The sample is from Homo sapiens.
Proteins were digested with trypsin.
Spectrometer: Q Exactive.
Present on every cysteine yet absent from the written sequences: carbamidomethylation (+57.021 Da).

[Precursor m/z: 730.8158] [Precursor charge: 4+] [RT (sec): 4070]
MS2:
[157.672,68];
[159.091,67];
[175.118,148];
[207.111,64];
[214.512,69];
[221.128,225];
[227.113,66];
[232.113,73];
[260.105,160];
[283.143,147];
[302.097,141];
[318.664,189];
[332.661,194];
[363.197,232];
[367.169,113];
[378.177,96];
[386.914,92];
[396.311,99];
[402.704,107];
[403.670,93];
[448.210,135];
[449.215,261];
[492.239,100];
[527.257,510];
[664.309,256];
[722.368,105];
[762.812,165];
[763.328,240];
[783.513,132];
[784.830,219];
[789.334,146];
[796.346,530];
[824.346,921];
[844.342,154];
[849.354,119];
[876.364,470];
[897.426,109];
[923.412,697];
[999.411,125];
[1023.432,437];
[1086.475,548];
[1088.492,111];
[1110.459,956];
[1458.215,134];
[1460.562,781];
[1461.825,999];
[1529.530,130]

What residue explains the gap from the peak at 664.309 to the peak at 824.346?
For a gap of 160.037, the match is cysteine (C) with carbamidomethylation, with residue mass 160.031.

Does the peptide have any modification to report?
Yes; deamidation on N5.

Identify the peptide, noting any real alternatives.
SRPAN(+0.98)HCVYFYGDEISFSCHETSR
P(correct): 0.90

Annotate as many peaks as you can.
175.118 → y1
227.113 → b2-NH3
232.113 → int CV-CO
260.105 → int CV
302.097 → int GDE
332.661 → b6^2
363.197 → y3
403.670 → b7-H2O^2
492.239 → y4
527.257 → b5
664.309 → b6
762.812 → y13^2
784.830 → b13^2
789.334 → y6
796.346 → a7
824.346 → b7
844.342 → y14^2
849.354 → b14^2
876.364 → y7
923.412 → b8
999.411 → y16^2
1023.432 → y8
1086.475 → b9
1110.459 → y9

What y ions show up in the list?
y1, y3, y4, y6, y7, y8, y9, y13, y14 and y16.

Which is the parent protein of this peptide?
C4b-binding protein alpha chain (C4BPA, P04003), residues 381 to 404.